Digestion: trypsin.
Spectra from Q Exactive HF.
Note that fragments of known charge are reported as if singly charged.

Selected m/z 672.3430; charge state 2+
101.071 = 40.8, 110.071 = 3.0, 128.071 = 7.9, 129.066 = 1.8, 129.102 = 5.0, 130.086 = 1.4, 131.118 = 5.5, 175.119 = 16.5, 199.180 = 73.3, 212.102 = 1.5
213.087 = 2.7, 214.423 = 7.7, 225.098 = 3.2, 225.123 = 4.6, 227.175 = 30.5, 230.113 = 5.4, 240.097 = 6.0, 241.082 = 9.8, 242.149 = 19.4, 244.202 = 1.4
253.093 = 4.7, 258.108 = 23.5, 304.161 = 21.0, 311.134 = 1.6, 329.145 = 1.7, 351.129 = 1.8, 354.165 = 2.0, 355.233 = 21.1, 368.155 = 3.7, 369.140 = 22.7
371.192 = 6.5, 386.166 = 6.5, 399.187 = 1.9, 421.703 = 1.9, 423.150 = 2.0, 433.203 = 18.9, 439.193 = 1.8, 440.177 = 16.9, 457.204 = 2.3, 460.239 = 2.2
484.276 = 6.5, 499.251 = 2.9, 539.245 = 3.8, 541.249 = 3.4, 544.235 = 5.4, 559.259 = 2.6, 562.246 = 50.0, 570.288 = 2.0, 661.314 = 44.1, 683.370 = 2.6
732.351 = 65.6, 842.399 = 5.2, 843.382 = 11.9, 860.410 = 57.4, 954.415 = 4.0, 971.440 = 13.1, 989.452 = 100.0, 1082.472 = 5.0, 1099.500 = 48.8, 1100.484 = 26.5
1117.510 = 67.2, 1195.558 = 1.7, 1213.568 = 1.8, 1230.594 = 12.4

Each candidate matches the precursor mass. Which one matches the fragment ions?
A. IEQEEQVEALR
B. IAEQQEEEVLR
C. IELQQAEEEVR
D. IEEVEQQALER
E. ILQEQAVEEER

(E)
b and y ion matches: 3 for A, 3 for B, 7 for C, 3 for D and 15 for E.

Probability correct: 0.99
Peak labels: 101.07 (imm. Q), 175.12 (y1), 199.18 (a2), 227.18 (b2), 230.11 (int QE-CO), 240.10 (int QE-H2O), 242.15 (int LQ), 258.11 (int QE), 304.16 (y2), 311.13 (int EQA-H2O), 329.15 (int EQA), 355.23 (b3), 368.16 (int QEQ-H2O), 371.19 (int LQE), 386.17 (int QEQ), 421.70 (y7-H2O++), 433.20 (y3), 457.20 (int QEQA), 484.28 (b4), 499.25 (int LQEQ), 544.24 (y4-H2O), 559.26 (y9++), 562.25 (y4), 661.31 (y5), 683.37 (b6), 732.35 (y6), 842.40 (y7-H2O), 843.38 (y7-NH3), 860.41 (y7), 971.44 (y8-H2O), 989.45 (y8), 1099.50 (y9-H2O), 1100.48 (y9-NH3), 1117.51 (y9), 1213.57 (y10-NH3), 1230.59 (y10)